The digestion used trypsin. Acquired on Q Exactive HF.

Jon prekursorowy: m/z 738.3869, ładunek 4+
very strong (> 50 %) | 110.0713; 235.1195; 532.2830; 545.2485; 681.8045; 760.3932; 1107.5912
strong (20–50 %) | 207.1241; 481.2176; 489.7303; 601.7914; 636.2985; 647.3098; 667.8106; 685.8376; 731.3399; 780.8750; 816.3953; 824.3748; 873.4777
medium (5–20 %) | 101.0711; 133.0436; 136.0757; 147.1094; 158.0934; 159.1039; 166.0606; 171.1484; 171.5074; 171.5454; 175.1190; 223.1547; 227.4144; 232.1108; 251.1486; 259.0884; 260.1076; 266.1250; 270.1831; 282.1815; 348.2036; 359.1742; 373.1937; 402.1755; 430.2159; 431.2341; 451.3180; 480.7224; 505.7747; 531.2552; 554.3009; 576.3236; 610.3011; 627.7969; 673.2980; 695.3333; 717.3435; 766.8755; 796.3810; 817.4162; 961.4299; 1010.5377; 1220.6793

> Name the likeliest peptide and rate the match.
(+304.21)-TC(+57.02)EEHQLC(+57.02)VVAVLPHILDTGAAGR
Conf.: very strong

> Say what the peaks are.
imm(Q) (101.07) | imm(H) (110.07) | imm(C(cam)) (133.04) | y1-NH3 (158.09) | y1 (175.12) | int(PH-CO) (207.12) | int(HI-CO) (223.15) | int(C(+57.02)V-CO) (232.11) | int(PH) (235.12) | int(HI) (251.15) | int(C(+57.02)V) (260.11) | int(HQ) (266.13) | int(VVA) (270.18) | int(LPH) (348.20) | int(C(+57.02)VV) (359.17) | y5 (431.23) | b5++ (481.22) | y10++ (505.77) | y6 (532.28) | b6++ (545.25) | y11++ (554.30) | b7++ (601.79) | y7 (647.31) | b8-NH3++ (673.30) | b8++ (681.80) | b3 (695.33) | b9++ (731.34) | y8 (760.39) | b10++ (780.88) | a4 (796.38) | b11++ (816.40) | b4 (824.37) | y9 (873.48) | b5 (961.43) | y10 (1010.54) | y11 (1107.59) | y12 (1220.68)

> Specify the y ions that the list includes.
y1, y5, y6, y7, y8, y9, y10, y11 and y12.

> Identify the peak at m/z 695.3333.
The signal at m/z 695.3333 corresponds to b3, namely the first 3 residues (TCE), charge 1+.